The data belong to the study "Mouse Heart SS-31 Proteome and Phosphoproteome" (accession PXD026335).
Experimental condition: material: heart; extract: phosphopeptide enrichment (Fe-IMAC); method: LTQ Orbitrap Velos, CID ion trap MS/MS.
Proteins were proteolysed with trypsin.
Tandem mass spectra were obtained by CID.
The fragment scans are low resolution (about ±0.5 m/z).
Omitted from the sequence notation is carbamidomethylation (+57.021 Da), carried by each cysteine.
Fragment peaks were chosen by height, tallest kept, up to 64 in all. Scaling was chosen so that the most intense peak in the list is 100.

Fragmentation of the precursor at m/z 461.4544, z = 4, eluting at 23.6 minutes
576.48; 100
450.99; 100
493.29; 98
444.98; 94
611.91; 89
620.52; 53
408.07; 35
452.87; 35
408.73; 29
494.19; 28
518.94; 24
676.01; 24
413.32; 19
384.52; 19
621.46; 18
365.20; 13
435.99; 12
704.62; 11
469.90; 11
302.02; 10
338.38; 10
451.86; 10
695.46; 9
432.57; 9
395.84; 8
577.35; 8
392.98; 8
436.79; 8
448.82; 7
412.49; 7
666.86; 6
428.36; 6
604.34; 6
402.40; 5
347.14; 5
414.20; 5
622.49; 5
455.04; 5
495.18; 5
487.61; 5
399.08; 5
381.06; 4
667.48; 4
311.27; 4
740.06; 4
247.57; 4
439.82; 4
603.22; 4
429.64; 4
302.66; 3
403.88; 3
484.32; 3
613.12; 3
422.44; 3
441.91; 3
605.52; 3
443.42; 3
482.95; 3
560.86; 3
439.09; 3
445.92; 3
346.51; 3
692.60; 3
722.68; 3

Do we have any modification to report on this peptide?
Yes (phosphorylation on S4).

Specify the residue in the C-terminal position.
Lysine, i.e. K.

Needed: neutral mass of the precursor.
It is 1841.788 Da, since (m/z − 1.00728) × 4 gives that value.

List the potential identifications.
1) KRHS(+79.97)GDFGADAQGAMSK | 0.99

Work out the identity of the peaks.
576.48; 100 b10(2+)
450.99; 100 b12(3+)
493.29; 98 y5
444.98; 94 n/a
611.91; 89 b11(2+)
620.52; 53 n/a
408.07; 35 n/a
452.87; 35 n/a
408.73; 29 n/a
494.19; 28 y5 iso1
518.94; 24 b9(2+)
676.01; 24 b12(2+)
413.32; 19 n/a
384.52; 19 n/a
621.46; 18 n/a
365.20; 13 y3
435.99; 12 n/a
704.62; 11 b13(2+)
469.90; 11 b9-98(2+) or b13(3+)
302.02; 10 n/a
338.38; 10 n/a
451.86; 10 n/a
695.46; 9 b13-18(2+)
432.57; 9 n/a
395.84; 8 n/a
577.35; 8 n/a
392.98; 8 n/a
436.79; 8 n/a
448.82; 7 n/a
412.49; 7 n/a
666.86; 6 n/a
428.36; 6 n/a
604.34; 6 n/a
402.40; 5 n/a
347.14; 5 n/a
414.20; 5 n/a
622.49; 5 n/a
455.04; 5 n/a
495.18; 5 n/a
487.61; 5 n/a
399.08; 5 n/a
381.06; 4 n/a
667.48; 4 n/a
311.27; 4 n/a
740.06; 4 n/a
247.57; 4 n/a
439.82; 4 n/a
603.22; 4 n/a
429.64; 4 n/a
302.66; 3 n/a
403.88; 3 n/a
484.32; 3 n/a
613.12; 3 n/a
422.44; 3 n/a
441.91; 3 n/a
605.52; 3 n/a
443.42; 3 n/a
482.95; 3 n/a
560.86; 3 n/a
439.09; 3 n/a
445.92; 3 n/a
346.51; 3 n/a
692.60; 3 n/a
722.68; 3 n/a

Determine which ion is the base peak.
m/z 576.48 represents b10(2+), namely the first 10 residues (KRHSGDFGAD), charge 2+.

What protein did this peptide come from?
Myoglobin (Mb, P04247), residues 118 to 134.

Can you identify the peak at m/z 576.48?
mz=576.48; ion=b10(2+); description=the first 10 residues (KRHSGDFGAD), charge 2+